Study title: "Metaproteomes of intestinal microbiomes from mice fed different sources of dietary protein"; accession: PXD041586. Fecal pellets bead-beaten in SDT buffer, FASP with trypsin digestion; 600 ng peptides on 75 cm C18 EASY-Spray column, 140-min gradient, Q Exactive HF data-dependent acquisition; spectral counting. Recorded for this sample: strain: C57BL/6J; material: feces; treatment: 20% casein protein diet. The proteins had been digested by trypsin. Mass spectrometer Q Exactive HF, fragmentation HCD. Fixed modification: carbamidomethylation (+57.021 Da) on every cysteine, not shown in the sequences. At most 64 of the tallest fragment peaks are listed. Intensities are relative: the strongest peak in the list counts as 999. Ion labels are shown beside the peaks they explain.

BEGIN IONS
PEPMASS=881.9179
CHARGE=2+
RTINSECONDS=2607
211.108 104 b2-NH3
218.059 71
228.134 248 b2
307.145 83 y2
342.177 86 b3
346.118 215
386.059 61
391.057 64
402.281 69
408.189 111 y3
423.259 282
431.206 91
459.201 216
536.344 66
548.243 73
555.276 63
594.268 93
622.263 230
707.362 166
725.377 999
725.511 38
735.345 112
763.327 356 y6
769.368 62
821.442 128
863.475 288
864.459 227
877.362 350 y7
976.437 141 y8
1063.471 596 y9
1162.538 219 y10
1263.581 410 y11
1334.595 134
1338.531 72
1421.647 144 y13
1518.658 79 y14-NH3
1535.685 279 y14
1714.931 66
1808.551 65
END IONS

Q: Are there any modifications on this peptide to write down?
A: None.

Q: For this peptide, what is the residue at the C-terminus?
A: That is lysine (K).

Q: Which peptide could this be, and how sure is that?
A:
- VQNSATVSVNPEETCK [99%]

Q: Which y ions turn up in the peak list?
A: y2, y3, y6, y7, y8, y9, y10, y11, y13 and y14.

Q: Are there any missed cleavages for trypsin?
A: It has none.